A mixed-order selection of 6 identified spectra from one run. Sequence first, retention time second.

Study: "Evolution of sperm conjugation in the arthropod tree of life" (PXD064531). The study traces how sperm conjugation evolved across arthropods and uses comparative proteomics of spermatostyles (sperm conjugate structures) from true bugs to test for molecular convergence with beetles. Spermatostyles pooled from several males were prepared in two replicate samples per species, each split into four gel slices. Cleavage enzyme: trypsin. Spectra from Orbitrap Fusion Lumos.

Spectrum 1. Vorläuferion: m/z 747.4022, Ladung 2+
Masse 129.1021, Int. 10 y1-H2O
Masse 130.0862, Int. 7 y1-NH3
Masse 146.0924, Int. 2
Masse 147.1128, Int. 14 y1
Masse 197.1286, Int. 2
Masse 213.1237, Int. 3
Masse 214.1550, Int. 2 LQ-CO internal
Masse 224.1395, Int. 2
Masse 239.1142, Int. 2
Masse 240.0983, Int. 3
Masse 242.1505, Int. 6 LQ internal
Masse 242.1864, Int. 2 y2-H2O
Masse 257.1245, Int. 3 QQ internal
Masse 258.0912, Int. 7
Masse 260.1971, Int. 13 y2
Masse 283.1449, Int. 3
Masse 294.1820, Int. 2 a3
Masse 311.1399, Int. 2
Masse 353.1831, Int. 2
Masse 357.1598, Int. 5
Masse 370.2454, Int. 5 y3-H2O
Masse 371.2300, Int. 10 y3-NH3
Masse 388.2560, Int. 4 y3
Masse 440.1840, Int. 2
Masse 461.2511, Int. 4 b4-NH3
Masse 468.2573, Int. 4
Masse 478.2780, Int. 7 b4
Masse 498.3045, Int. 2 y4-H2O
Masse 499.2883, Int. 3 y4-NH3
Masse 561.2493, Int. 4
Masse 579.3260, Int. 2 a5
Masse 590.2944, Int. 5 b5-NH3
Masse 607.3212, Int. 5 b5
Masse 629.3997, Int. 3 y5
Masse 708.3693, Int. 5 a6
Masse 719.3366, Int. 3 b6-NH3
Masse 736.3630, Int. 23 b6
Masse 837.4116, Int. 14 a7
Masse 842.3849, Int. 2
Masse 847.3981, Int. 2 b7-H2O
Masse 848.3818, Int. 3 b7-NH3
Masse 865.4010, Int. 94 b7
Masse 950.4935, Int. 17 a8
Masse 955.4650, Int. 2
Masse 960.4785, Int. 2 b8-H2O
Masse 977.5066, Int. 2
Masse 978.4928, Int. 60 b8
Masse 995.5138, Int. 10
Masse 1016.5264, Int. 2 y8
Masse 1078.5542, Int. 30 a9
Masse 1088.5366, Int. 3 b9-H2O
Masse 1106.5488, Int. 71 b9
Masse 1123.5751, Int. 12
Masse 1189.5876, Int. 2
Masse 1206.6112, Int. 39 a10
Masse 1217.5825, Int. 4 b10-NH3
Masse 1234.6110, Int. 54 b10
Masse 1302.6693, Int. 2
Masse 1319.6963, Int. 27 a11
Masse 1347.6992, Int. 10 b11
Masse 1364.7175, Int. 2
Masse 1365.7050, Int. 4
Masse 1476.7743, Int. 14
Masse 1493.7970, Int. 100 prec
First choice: (-17.03)-QPLREEELQQLK
Reliability: 99%
Alternative assignments: none
Retention time: 69.8 min

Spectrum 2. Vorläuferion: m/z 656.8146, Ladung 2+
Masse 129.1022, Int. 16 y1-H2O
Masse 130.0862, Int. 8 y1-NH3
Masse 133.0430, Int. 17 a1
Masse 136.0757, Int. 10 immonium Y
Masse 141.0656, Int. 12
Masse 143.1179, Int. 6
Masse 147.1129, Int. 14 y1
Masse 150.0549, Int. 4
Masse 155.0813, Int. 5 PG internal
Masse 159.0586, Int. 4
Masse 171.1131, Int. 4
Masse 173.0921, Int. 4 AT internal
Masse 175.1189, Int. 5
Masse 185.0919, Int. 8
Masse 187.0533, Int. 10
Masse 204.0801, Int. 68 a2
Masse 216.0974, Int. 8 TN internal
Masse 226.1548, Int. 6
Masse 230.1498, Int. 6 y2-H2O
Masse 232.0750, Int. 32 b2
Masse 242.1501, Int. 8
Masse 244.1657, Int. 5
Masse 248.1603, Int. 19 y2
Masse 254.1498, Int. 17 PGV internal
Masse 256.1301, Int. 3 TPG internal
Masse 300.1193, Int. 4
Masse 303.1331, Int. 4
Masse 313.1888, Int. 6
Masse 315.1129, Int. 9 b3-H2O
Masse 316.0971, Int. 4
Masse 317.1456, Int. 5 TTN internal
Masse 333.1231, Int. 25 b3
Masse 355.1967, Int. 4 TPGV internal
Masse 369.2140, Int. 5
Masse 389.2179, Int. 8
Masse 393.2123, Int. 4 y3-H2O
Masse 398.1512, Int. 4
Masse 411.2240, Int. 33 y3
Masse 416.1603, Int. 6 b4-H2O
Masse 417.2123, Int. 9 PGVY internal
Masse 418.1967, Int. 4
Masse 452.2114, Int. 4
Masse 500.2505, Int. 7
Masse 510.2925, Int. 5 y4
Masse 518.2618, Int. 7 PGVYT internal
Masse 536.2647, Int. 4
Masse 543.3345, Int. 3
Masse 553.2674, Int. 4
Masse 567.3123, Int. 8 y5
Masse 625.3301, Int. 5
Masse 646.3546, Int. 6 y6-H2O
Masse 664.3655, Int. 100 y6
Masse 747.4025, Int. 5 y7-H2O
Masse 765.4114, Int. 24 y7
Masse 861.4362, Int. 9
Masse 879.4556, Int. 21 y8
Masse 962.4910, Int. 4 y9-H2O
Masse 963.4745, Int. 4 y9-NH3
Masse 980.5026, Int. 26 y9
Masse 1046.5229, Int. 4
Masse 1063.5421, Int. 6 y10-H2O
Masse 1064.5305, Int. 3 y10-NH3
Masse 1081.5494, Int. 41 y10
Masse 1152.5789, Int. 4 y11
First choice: C(+57.02)ATTNTPGVYTK
Reliability: 99%
Alternative assignments: none
Retention time: 37.4 min

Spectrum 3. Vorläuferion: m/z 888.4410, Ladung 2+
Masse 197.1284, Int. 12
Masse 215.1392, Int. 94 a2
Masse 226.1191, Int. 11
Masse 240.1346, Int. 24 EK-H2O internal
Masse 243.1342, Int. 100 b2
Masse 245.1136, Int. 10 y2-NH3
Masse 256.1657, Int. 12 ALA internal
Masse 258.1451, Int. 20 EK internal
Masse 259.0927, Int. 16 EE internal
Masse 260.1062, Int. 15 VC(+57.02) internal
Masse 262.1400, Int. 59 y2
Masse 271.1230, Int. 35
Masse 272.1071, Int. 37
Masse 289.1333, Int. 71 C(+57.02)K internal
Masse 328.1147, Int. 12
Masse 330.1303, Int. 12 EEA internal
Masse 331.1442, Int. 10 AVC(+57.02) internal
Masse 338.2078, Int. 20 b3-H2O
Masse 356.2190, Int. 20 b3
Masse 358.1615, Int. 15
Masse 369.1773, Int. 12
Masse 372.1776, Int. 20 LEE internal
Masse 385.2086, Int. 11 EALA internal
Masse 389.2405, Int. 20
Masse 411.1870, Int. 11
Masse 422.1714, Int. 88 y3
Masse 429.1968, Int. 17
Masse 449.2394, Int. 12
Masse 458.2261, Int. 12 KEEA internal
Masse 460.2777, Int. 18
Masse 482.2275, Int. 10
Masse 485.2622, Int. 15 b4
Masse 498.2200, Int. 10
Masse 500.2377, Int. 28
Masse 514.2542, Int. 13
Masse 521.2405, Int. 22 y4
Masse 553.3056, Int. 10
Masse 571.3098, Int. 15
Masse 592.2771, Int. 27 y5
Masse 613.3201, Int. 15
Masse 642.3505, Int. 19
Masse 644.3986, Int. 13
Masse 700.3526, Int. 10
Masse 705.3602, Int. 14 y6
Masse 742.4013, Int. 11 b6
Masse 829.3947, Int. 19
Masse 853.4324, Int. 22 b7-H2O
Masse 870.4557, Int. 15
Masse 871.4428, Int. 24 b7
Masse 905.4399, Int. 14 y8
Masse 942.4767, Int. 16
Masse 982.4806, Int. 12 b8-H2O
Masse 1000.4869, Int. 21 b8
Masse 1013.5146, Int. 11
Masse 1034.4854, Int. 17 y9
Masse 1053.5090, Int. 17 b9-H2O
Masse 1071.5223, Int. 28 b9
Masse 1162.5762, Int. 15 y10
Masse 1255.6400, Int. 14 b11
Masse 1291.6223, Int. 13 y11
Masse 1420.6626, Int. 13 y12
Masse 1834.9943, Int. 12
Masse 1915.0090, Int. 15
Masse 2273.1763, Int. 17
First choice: ELLEEKEEALAVC(+57.02)KD
Reliability: 99%
Alternative assignments: none
Retention time: 62.5 min

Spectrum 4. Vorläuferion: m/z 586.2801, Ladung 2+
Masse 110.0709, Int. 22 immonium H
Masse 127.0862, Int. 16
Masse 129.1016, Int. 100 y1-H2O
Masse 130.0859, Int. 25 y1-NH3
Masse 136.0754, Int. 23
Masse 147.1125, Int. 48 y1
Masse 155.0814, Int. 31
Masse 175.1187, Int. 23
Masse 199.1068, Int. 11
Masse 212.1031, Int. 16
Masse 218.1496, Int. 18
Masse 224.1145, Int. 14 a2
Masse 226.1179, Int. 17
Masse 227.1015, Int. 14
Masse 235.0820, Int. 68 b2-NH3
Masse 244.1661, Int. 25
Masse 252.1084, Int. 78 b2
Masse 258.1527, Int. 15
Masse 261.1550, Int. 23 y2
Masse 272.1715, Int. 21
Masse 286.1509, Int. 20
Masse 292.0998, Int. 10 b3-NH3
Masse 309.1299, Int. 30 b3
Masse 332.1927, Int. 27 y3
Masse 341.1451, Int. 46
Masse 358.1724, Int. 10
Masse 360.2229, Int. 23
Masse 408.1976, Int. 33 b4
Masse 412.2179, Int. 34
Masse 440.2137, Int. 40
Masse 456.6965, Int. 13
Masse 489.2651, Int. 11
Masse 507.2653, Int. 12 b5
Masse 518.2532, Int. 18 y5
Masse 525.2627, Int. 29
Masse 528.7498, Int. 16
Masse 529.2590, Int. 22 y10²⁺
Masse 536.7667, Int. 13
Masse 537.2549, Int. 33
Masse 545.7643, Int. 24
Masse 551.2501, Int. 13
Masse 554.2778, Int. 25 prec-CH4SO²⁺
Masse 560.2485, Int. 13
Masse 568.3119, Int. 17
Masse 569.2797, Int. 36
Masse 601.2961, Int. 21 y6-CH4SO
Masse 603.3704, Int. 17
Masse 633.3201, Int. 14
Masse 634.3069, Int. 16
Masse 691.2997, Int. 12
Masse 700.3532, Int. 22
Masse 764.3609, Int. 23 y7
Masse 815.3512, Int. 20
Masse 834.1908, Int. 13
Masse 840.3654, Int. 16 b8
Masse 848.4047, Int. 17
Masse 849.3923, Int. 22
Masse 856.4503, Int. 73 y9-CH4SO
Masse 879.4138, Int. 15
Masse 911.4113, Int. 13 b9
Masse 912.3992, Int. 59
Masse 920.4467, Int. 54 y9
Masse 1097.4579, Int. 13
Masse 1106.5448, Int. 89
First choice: NHGVVM(+15.99)ADANK
Reliability: 99%
Alternative assignments: none
Retention time: 21.4 min

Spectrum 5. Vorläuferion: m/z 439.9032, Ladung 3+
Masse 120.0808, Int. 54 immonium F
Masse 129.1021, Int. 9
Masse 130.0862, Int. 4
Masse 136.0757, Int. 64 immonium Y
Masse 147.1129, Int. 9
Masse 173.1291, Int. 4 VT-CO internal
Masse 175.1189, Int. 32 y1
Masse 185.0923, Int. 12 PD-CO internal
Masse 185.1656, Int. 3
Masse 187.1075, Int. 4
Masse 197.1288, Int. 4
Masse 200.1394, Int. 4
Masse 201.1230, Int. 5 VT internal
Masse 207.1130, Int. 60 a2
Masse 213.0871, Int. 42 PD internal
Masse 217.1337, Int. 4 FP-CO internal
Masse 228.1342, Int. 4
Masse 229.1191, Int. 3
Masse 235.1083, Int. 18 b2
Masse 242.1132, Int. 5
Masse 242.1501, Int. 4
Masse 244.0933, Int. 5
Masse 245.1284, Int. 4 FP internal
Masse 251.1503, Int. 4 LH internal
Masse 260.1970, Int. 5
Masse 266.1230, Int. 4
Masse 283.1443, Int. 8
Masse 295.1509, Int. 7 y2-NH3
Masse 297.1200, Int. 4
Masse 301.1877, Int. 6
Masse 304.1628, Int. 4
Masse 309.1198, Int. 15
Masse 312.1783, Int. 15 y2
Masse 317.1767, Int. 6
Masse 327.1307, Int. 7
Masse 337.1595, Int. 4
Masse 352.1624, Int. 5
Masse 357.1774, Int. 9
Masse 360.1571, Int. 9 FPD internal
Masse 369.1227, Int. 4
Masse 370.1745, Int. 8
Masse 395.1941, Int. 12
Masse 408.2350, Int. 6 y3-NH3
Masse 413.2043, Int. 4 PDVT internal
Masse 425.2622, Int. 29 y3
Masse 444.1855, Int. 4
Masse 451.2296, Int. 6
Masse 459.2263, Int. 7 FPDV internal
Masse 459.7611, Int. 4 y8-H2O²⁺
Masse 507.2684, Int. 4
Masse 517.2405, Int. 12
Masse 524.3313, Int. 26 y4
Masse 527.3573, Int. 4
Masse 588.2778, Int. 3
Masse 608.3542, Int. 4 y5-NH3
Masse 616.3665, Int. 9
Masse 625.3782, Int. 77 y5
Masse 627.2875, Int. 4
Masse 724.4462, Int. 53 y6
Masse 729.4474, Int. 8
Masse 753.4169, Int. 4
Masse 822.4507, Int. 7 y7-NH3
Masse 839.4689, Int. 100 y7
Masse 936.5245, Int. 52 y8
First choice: AYFPDVTVLHR
Reliability: 99%
Alternative assignments: none
Retention time: 74.1 min

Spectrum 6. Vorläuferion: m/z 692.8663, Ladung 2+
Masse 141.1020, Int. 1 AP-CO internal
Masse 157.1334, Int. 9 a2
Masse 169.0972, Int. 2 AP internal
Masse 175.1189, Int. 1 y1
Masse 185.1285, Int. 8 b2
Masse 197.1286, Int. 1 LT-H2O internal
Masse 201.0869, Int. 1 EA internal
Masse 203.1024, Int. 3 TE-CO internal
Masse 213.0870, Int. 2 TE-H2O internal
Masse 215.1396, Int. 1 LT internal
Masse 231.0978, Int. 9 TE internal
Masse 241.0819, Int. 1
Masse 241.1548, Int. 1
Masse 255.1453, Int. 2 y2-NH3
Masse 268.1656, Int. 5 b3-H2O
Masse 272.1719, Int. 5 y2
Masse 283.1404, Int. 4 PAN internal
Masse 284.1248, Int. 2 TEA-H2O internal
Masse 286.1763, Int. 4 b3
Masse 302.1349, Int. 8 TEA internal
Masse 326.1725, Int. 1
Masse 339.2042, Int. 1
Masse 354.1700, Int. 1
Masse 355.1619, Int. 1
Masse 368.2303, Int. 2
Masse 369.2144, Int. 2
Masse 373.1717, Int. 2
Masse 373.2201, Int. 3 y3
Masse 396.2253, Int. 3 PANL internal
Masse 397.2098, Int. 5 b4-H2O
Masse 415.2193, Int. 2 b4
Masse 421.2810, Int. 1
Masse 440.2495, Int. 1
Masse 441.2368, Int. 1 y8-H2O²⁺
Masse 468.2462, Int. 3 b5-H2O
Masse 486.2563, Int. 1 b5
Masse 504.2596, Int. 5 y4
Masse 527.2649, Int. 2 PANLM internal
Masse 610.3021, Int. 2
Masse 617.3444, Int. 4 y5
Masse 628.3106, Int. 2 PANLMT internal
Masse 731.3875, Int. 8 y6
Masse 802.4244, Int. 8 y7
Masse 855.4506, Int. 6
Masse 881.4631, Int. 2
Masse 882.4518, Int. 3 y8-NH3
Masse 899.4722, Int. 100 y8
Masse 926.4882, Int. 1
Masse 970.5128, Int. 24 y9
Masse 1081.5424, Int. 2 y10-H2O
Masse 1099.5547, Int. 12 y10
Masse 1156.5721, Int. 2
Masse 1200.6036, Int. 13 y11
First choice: ALTEAPANLMTPR
Reliability: 99%
Alternative assignments: none
Retention time: 68.6 min